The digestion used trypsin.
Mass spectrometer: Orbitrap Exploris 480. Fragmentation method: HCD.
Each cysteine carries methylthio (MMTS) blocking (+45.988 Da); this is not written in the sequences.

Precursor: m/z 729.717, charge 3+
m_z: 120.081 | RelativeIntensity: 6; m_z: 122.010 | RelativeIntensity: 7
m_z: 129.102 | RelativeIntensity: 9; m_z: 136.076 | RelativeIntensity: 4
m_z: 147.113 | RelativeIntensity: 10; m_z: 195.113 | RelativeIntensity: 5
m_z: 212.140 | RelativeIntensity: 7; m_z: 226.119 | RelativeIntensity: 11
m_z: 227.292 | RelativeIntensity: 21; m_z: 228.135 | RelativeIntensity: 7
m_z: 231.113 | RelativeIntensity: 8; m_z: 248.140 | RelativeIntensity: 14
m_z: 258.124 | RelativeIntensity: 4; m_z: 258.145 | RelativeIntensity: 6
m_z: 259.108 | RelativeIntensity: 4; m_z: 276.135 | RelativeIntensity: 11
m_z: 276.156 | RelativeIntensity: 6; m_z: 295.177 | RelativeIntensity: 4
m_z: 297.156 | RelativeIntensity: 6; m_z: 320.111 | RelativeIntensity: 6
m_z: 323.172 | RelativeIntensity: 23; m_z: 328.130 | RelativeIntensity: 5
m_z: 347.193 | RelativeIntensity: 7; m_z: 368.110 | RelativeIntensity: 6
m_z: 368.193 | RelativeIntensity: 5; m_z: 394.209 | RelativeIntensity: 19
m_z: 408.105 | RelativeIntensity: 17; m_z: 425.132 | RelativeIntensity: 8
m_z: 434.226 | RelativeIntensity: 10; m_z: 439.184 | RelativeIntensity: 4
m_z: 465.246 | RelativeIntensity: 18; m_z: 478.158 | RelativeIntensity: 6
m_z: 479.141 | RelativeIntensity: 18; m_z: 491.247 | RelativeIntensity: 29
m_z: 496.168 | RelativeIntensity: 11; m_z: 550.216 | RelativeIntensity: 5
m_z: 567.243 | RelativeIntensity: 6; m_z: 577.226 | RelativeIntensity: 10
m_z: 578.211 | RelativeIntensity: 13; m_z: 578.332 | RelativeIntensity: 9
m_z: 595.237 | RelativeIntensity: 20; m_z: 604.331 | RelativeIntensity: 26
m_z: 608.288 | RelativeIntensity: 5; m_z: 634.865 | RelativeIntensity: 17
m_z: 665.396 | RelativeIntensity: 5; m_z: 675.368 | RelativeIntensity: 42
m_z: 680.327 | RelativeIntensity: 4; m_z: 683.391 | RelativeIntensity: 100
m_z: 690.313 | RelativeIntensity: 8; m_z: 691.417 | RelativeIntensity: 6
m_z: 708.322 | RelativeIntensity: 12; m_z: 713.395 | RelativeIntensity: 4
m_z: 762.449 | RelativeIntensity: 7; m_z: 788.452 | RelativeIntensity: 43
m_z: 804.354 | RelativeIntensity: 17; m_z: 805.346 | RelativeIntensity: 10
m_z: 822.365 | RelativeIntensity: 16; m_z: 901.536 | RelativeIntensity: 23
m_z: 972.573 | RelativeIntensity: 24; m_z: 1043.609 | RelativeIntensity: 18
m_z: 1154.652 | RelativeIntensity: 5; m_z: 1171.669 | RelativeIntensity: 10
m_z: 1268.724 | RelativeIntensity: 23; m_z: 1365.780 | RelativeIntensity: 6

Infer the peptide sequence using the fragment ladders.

Converting the precursor at m/z 729.717 (3+) to neutral mass gives 2186.129 Da.

Starting from water plus a proton (19.018), the y series reads from the C-terminus:
y1 147.113: +128.095 = K
y2 276.156: +129.043 = E
y3 347.193: +71.037 = A
y4 434.226: +87.033 = S
y5 491.247: +57.021 = G
y6 604.331: +113.084 = L/I
y7 675.368: +71.037 = A
y8 788.452: +113.084 = L/I
y9 901.536: +113.084 = L/I
y10 972.573: +71.037 = A
y11 1043.609: +71.036 = A
y12 1171.669: +128.060 = Q
y13 1268.724: +97.055 = P
y14 1365.780: +97.056 = P
The gap from the last y ion to the whole peptide (MH+) is 821.36, which corresponds to a gap, not read here

The b series goes from the N-terminus, and its starting value is a proton (1.007):
b2 276.135: +275.128 = perhaps F + Q, or K + M(+15.99) (order unknown)
b3 425.132: +148.997 = C(+45.99)
b4 496.168: +71.036 = A
b5 595.237: +99.069 = V
b6 708.322: +113.085 = L/I
b7 822.365: +114.043 = N

These steps get as far as <275.128>CAVLNPPQAALLALGSAEK, leaving the gaps open. I and L are not distinguished.

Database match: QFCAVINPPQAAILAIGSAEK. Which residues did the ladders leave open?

275.128 = QF (calculated 275.127)
Peptide mass: 2186.123 Da (calculated).

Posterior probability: 0.99
Identified fragments: imm(F) (120.081), y1-H2O (129.102), y1 (147.113), int. PP (195.113), int. PQ (226.119), int. IN (228.135), a2 (248.140), b2-H2O (258.124), y2-H2O (258.145), b2-NH3 (259.108), b2 (276.135), y2 (276.156), int. PQA (297.156), int. CAV (320.111), int. PPQ (323.172), y3 (347.193), int. FCA (368.110), int. PQAA (368.193), int. PPQA (394.209), b3-NH3 (408.105), b3 (425.132), y4 (434.226), int. PPQAA (465.246), b4-H2O (478.158), b4-NH3 (479.141), y5 (491.247), b4 (496.168), a5 (567.243), b5-H2O (577.226), b5-NH3 (578.211), int. PPQAAI (578.332), b5 (595.237), y6 (604.331), y13^2+ (634.865), y7 (675.368), a6 (680.327), y14^2+ (683.391), b6-H2O (690.313), b6 (708.322), y8 (788.452), b7-H2O (804.354), b7 (822.365), y9 (901.536), y10 (972.573), y11 (1043.609), y12-NH3 (1154.652), y12 (1171.669), y13 (1268.724), y14 (1365.780)